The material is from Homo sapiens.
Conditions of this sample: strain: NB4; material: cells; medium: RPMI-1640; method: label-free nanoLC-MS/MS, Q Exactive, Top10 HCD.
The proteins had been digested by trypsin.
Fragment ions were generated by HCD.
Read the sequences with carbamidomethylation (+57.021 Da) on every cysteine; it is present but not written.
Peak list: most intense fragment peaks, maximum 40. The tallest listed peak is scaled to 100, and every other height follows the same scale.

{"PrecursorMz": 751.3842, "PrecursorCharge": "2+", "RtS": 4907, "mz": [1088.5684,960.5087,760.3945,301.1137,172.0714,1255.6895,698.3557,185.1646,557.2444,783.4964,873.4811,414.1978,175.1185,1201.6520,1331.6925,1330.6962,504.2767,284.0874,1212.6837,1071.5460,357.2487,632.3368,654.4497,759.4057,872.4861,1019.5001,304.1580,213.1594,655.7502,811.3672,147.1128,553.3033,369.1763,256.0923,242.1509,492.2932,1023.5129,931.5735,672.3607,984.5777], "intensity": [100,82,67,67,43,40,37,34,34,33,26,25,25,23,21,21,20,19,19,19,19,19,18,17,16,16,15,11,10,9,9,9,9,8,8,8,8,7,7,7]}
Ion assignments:
y1+: 175.1185
y2+: 304.1580
y4+: 504.2767
y5+: 632.3368
y6+: 760.3945
y7+: 873.4811
y8+: 960.5087
y9+: 1088.5684
y10+: 1201.6520
y11+: 1330.6962
b1+: 172.0714
b2+: 301.1137
b3+: 414.1978
y9-NH3+: 1071.5460
b2-NH3+: 284.0874
IQ internal: 242.1509
y11+ isotope: 1331.6925
First choice: (+43.01)-QQ(+0.98)IQSIQQSIER
Chance of being right: 98%
Formula: C61H104N20O24
Monoisotopic mass: 1500.7532 Da
Organism: Homo sapiens
Precursor neutral mass: 1500.754 Da
Order not fixed by the main ion series: S9-I10